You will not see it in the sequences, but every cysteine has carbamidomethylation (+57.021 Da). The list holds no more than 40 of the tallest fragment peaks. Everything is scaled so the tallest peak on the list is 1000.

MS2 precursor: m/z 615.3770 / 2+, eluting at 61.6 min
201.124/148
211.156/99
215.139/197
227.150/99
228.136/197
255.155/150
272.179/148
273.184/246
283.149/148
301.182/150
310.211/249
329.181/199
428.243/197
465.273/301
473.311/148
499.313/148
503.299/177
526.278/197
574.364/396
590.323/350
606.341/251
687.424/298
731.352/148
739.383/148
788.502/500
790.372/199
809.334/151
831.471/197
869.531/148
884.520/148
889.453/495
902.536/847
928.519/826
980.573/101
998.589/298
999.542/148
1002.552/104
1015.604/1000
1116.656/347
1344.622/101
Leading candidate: ITLNTLTLNVK
Est. probability: 99%
Alternative assignments: none found
Modifications: none
Molecular formula: C55H100N14O17
Calculated mass: 1228.7391 Da
Error: +0.3 ppm
Share of listed intensity explained: 45%
Backbone bonds with an ion: 6 of 10
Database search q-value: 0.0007
Measured neutral mass: 1228.739 Da
Marked peaks: y4 at 473.311 | y5 at 574.364 | y7 at 788.502 | y8 at 902.536 | y9 at 1015.604 | y10 at 1116.656 | b2 at 215.139 | y8-H2O at 884.520 | y9-NH3 at 998.589 | y9-H2O 2+ at 499.313 | b3-H2O at 310.211 | b5-NH3 at 526.278 | internal LN at 228.136

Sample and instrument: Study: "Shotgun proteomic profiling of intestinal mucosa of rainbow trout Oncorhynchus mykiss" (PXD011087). Source species: Oncorhynchus mykiss. Recorded for this sample: material: posterior intestinal mucosa; treatment: mock exposure (sterile tryptic soya broth); time: 3 days post exposure; extract: FASP tryptic digest. Enzymatic digestion was performed using trypsin. Instrument of acquisition: TripleTOF 5600.